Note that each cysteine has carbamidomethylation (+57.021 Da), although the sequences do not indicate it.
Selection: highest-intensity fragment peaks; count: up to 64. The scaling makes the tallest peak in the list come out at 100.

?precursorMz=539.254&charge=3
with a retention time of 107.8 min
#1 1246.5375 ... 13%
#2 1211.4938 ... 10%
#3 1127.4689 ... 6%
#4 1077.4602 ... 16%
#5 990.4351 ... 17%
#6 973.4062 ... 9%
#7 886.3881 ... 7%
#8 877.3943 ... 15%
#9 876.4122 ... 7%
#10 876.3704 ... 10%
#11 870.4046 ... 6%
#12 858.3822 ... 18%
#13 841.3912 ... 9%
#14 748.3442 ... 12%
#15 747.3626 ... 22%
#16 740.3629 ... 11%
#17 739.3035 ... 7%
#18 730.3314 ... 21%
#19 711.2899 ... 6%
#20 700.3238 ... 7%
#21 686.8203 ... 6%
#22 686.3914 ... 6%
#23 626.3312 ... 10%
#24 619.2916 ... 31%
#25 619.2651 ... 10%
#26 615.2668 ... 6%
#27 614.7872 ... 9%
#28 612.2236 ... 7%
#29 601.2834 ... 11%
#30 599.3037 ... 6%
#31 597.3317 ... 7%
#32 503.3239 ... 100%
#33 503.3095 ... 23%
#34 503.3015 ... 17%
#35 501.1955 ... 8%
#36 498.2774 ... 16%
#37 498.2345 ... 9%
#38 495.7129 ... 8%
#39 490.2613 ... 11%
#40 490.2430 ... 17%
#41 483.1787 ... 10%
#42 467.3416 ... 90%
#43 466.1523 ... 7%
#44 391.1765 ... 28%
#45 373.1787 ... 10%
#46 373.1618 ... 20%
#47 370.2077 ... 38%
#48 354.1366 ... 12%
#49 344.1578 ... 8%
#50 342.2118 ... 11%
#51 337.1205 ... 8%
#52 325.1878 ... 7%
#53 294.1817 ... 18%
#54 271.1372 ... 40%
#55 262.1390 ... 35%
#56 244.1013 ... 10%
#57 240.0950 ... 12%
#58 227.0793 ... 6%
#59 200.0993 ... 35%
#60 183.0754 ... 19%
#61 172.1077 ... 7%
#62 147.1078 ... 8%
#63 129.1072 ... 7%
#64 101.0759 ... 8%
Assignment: AQAVQQNEQEVEDK
Confidence in the match: 0.99
Also possible: none close
Mods: none; Elemental formula: C65H106N20O28; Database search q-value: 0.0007; Measured neutral mass: 1614.740 Da; Order not fixed by the main ion series: A1-Q2, D13-K14
Fragment assignments:
#1 1246.5375 ... 13% y10
#2 1211.4938 ... 10% ?
#3 1127.4689 ... 6% ?
#4 1077.4602 ... 16% ?
#5 990.4351 ... 17% y8
#6 973.4062 ... 9% y8-NH3
#7 886.3881 ... 7% ?
#8 877.3943 ... 15% ?
#9 876.4122 ... 7% ?
#10 876.3704 ... 10% y7
#11 870.4046 ... 6% ?
#12 858.3822 ... 18% y7-H2O
#13 841.3912 ... 9% ?
#14 748.3442 ... 12% ?
#15 747.3626 ... 22% y6
#16 740.3629 ... 11% b7
#17 739.3035 ... 7% ?
#18 730.3314 ... 21% y6-NH3
#19 711.2899 ... 6% ?
#20 700.3238 ... 7% y12-NH3^2+
#21 686.8203 ... 6% ?
#22 686.3914 ... 6% ?
#23 626.3312 ... 10% b6
#24 619.2916 ... 31% y5
#25 619.2651 ... 10% ?
#26 615.2668 ... 6% y10-NH3^2+
#27 614.7872 ... 9% y10-H2O^2+
#28 612.2236 ... 7% ?
#29 601.2834 ... 11% y5-H2O
#30 599.3037 ... 6% ?
#31 597.3317 ... 7% ?
#32 503.3239 ... 100% ?
#33 503.3095 ... 23% ?
#34 503.3015 ... 17% ?
#35 501.1955 ... 8% ?
#36 498.2774 ... 16% ?
#37 498.2345 ... 9% ?
#38 495.7129 ... 8% y8^2+
#39 490.2613 ... 11% ?
#40 490.2430 ... 17% y4
#41 483.1787 ... 10% ?
#42 467.3416 ... 90% ?
#43 466.1523 ... 7% ?
#44 391.1765 ... 28% y3
#45 373.1787 ... 10% y3-H2O
#46 373.1618 ... 20% ?
#47 370.2077 ... 38% b4
#48 354.1366 ... 12% ?
#49 344.1578 ... 8% ?
#50 342.2118 ... 11% a4
#51 337.1205 ... 8% ?
#52 325.1878 ... 7% ?
#53 294.1817 ... 18% ?
#54 271.1372 ... 40% b3
#55 262.1390 ... 35% y2
#56 244.1013 ... 10% ?
#57 240.0950 ... 12% ?
#58 227.0793 ... 6% ?
#59 200.0993 ... 35% b2
#60 183.0754 ... 19% b2-NH3
#61 172.1077 ... 7% a2
#62 147.1078 ... 8% ?
#63 129.1072 ... 7% ?
#64 101.0759 ... 8% ?

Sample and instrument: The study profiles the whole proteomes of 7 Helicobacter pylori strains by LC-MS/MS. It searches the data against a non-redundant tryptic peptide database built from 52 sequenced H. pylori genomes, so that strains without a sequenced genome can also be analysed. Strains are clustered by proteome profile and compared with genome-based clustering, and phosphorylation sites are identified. Recorded for this sample: organism: Helicobacter pylori. Protein cleavage by trypsin.